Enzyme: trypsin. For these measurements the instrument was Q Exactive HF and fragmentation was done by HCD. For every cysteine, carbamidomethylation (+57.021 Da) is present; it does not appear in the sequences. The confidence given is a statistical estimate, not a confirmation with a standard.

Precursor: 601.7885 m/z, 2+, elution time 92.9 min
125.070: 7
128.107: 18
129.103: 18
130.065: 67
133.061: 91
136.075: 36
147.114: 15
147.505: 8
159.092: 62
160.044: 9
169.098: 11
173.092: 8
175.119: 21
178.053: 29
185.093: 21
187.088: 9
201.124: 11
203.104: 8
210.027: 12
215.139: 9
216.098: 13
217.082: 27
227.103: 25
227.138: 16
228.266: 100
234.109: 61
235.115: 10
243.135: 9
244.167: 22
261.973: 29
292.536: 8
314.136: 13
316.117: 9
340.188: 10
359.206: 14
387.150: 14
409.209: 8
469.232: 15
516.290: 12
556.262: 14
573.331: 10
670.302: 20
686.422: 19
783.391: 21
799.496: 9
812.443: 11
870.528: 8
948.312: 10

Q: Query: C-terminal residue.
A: It is asparagine (N).

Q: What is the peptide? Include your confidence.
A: SPELENLWTN [99%]

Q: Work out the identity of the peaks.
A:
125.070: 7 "?"
128.107: 18 "?"
129.103: 18 "?"
130.065: 67 "?"
133.061: 91 "y1"
136.075: 36 "?"
147.114: 15 "?"
147.505: 8 "?"
159.092: 62 "Imm-W"
160.044: 9 "?"
169.098: 11 "?"
173.092: 8 "?"
175.119: 21 "?"
178.053: 29 "?"
185.093: 21 "b2"
187.088: 9 "?"
201.124: 11 "?"
203.104: 8 "?"
210.027: 12 "?"
215.139: 9 "?"
216.098: 13 "y2-H2O"
217.082: 27 "y2-NH3"
227.103: 25 "?"
227.138: 16 "?"
228.266: 100 "?"
234.109: 61 "y2"
235.115: 10 "y2 isotope"
243.135: 9 "?"
244.167: 22 "?"
261.973: 29 "?"
292.536: 8 "?"
314.136: 13 "b3"
316.117: 9 "?"
340.188: 10 "internal-PEL"
359.206: 14 "?"
387.150: 14 "?"
409.209: 8 "b4-H2O"
469.232: 15 "internal-PELE"
516.290: 12 "?"
556.262: 14 "b5"
573.331: 10 "?"
670.302: 20 "b6"
686.422: 19 "?"
783.391: 21 "b7"
799.496: 9 "?"
812.443: 11 "?"
870.528: 8 "?"
948.312: 10 "?"